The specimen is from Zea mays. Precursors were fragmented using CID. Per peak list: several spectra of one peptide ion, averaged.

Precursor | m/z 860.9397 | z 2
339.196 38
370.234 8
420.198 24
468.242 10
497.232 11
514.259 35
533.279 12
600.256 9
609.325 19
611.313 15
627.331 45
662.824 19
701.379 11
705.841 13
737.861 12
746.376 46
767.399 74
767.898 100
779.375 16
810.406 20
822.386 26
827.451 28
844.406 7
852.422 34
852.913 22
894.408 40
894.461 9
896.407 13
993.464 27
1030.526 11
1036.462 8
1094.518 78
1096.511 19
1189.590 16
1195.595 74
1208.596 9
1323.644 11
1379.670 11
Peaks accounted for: 420.198 -> y4 | 533.279 -> y5 | 779.375 -> y7 | 894.408 -> y8 | 993.464 -> y9 | 497.232 -> y9++ | 1094.518 -> y10 | 746.376 -> y14++ | 810.406 -> y15++ | 514.259 -> b5 | 627.331 -> b6 | 827.451 -> b8 | 1030.526 -> y10-CH4SO | 1189.590 -> y11-H2O | 737.861 -> y14-NH3++ | 609.325 -> b6-H2O | 852.422 -> prec-NH3++ | 852.913 -> prec-NH3++ 13C
Rank 1: TQLGNITVDM(+15.99)VLGGMR [99%]
Mods: oxidation on M10 | Elemental formula: C71H125N21O24S2 | Calculated monoisotopic mass: 1719.8648 Da | Matched intensity: 51% | Order not shown by the fragments: L3-N5, M10-V11, G13-R16